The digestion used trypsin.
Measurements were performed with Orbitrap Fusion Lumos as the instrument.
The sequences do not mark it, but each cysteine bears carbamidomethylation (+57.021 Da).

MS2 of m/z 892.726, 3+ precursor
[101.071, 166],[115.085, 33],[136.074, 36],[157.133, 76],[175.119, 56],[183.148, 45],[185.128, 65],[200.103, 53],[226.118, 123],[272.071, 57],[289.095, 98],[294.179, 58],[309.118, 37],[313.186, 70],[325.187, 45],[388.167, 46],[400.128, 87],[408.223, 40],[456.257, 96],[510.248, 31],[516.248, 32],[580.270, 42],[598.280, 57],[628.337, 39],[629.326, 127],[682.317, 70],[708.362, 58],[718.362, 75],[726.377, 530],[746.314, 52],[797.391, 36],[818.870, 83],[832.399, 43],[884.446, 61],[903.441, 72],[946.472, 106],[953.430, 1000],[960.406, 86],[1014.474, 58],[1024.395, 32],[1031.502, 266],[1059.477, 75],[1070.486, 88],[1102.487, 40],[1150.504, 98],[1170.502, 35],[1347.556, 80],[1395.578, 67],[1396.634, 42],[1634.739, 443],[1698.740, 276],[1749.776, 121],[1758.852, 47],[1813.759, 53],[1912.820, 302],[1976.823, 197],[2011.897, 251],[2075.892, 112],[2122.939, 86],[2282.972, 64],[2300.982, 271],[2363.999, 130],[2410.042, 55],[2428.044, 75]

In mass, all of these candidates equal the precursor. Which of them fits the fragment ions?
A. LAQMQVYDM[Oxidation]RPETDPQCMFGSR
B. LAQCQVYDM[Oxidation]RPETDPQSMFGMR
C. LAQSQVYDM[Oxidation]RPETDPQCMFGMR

Answer: B
Per candidate, the matched b and y ions number 4 for A, 11 for B and 5 for C.

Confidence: secure
Interpreted peaks: 101.071 Imm-Q; 136.074 Imm-Y; 157.133 a2+; 175.119 y1+; 185.128 b2+; 313.186 b3+; 388.167 internal-CQV; 510.248 y4+; 953.430 y8+; 1070.486 y18-CH4SO++; 1102.487 y18++; 1634.739 y14-CH4SO+; 1698.740 y14+; 1749.776 y15-CH4SO+; 1813.759 y15+; 1912.820 y16-CH4SO+; 1976.823 y16+; 2011.897 y17-CH4SO+; 2075.892 y17+; 2363.999 y19+; 2428.044 y20-CH4SO+